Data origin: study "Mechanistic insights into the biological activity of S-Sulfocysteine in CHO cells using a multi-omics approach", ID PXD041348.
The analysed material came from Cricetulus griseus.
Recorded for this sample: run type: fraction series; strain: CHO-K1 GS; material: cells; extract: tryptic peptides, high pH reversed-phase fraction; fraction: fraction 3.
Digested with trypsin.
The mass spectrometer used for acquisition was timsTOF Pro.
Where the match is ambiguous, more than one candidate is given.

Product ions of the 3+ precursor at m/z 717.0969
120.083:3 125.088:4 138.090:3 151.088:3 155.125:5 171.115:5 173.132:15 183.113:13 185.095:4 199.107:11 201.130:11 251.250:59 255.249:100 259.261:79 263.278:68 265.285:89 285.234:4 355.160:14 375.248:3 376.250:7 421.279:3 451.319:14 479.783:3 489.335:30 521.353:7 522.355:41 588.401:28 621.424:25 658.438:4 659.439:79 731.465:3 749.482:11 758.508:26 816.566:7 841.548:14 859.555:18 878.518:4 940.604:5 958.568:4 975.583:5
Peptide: (tmtpro)-ALVAVTVTDPEQVAK(tmtpro) [0.99]
Modifications: a TMTpro tag on the N-terminus and a TMTpro tag on K15
Chemical formula: C84[13C]14H167N19[15N]4O29
Monoisotopic mass: 2148.2651 Da
Precursor error: +1.7 ppm
Backbone bonds with an ion: 12 of 14
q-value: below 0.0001
Order not shown by the fragments: V7-D9
Explained peaks:
355.160	int. PEQ
375.248	y4(2+)
376.250	b1
451.319	y1
479.783	y6-NH3(2+)
489.335	b2
522.355	y2
588.401	b3
621.424	y3
659.439	b4
749.482	y4
758.508	b5
841.548	b6-H2O
859.555	b6
878.518	y5
940.604	b7-H2O
975.583	y6